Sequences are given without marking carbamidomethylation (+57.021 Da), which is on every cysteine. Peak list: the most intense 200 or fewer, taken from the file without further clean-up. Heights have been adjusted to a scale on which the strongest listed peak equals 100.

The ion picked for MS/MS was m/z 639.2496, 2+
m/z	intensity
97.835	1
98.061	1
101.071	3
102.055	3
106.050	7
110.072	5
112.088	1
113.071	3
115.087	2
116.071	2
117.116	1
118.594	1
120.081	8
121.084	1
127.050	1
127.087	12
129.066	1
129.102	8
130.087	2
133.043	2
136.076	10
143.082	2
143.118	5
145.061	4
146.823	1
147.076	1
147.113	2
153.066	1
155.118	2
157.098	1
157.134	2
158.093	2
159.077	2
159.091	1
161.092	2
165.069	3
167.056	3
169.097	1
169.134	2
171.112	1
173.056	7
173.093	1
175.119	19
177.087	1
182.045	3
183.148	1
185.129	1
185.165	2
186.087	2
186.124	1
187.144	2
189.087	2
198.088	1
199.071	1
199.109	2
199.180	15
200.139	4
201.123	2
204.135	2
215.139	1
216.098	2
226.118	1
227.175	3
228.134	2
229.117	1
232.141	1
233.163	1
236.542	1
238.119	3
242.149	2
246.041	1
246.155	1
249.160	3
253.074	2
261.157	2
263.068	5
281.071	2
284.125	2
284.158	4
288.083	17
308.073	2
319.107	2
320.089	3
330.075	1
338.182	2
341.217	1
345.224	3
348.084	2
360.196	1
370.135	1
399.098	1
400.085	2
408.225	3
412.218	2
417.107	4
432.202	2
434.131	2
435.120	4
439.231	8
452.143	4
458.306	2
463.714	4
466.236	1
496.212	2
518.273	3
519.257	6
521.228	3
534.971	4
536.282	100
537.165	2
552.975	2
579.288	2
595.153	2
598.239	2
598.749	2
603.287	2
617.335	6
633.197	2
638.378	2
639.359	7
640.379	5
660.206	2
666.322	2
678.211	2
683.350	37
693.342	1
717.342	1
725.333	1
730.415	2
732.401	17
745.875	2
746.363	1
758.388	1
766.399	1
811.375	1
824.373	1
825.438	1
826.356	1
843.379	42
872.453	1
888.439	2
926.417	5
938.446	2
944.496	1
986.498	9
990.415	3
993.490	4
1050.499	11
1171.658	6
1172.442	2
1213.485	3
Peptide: DGDM(ox)CFPTYR
ID confidence: 99%
Chemical formula: C53H76N14O19S2 | Calculated monoisotopic mass: 1276.4853 Da | Mass error: -0.5 ppm | Organism: Pseudomonas aeruginosa | Residues the ladder does not order: D1-G2
Ions assigned: 536.282 -> y4 | 843.379 -> y6 | 683.350 -> y5 | 175.119 -> y1 | 288.083 -> b3 | 136.076 -> Y immonium | 120.081 -> F immonium | 439.231 -> y3 | 173.056 -> b2 | 519.257 -> y4-NH3 | 263.068 -> int DM(ox) | 926.417 -> y7-CH4SO | 435.120 -> b4 | 417.107 -> b4-H2O | 145.061 -> a2 | 518.273 -> y4-H2O | 990.415 -> y7 | 320.089 -> int GDM(ox) | 595.153 -> b5 | 666.322 -> y5-NH3 | 338.182 -> y2 | 133.043 -> C(cam) immonium | 158.093 -> y1-NH3 | 308.073 -> int M(ox)C | 199.109 -> int PT | 826.356 -> y6-NH3 | 112.088 -> R-NH3 immonium | 171.112 -> int PT-CO | 121.084 -> F immonium M+1

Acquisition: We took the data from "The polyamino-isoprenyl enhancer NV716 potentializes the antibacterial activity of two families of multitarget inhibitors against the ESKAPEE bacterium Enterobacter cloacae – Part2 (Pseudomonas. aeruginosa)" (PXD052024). Sample source (organism): Pseudomonas aeruginosa BWHPSA046. Recorded for this sample: strain: PAO1; material: total cell lysate; extract: streptavidin enrichment of desthiobiotin-clicked proteins. Enzymatic digestion was performed using trypsin. These spectra were measured on Q Exactive Plus. Fragments with a clear isotope pattern were recalculated as singly charged ions.